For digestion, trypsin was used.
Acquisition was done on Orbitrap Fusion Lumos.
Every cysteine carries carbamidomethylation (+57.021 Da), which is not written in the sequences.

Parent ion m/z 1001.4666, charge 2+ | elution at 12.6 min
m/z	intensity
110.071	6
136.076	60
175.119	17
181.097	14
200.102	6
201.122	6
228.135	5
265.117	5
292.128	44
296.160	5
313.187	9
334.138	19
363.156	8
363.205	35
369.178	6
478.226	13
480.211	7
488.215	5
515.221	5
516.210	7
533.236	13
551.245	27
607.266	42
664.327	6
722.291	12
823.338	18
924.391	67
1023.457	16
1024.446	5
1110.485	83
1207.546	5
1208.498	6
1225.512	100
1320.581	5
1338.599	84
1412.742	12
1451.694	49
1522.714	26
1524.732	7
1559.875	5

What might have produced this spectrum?
1. STYQALLDSVTTDEDSTR (confident)

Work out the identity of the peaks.
Y immonium (136.076), y1+ (175.119), int. QA (200.102), int. VT (201.122), int. TY (265.117), int. YQ (292.128), int. QAL (313.187), b3-H2O+ (334.138), y3+ (363.205), y4+ (478.226), b4+ (480.211), b5-H2O+ (533.236), b5+ (551.245), y5+ (607.266), b6+ (664.327), y6+ (722.291), y7+ (823.338), y8+ (924.391), y9+ (1023.457), y10+ (1110.485), y11-NH3+ (1208.498), y11+ (1225.512), y12-H2O+ (1320.581), y12+ (1338.599), y13+ (1451.694), y14+ (1522.714), b14+ (1524.732)